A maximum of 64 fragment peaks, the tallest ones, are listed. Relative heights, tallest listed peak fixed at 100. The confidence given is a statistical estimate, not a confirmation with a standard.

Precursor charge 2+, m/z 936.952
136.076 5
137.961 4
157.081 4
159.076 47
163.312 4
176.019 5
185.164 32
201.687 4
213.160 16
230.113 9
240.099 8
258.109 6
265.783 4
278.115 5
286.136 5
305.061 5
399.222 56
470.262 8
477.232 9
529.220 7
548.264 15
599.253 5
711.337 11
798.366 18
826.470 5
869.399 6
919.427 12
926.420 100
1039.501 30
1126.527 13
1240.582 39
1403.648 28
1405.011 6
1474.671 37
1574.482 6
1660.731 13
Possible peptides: {"IVE[Carbamidomethyl]AYNSIGASYANTDK": "90%"}
Mods: carbamidomethylation on E3
Molecular formula: C81H125N21O30
Calculated mass: 1871.8901 Da
Bond coverage: 12 of 16
Protein: Tetratricopeptide repeat-containing protein (SAMN05444388_1117, A0A1M5T6F1)
Measured neutral mass: 1871.889 Da
Order not fixed by the main ion series: I1-V2, N14-K17
Assigned peaks: imm(Y) (136.08); int. AS (159.08); a_2 (185.16); b_2 (213.16); int. E[Carbamidomethyl]A-28 (230.11); int. E[Carbamidomethyl]A-18 (240.10); int. E[Carbamidomethyl]A (258.11); int. YN (278.12); b_3 (399.22); b_4 (470.26); y_4 (477.23); y_5 (548.26); y_6 (711.34); y_7 (798.37); y_8 (869.40); y_9 (926.42); y_10 (1039.50); y_11 (1126.53); y_12 (1240.58); y_13 (1403.65); y_14 (1474.67); y_15 (1660.73)

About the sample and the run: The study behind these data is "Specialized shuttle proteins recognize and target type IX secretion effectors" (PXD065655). Sample source (organism): Flavobacterium johnsoniae. Recorded for this sample: strain: CJ1827 (streptomycin-resistant derivative of ATCC 17061); material: cell lysate; medium: Casitone Yeast Extract (CYE); extract: anti-GFP co-immunoprecipitation after DSSO cross-linking. The enzyme used for digestion was trypsin. Which instrument? Q Exactive Plus. Peaks come from MaxQuant's processed lists, in which most multiply charged fragments are given as 1+.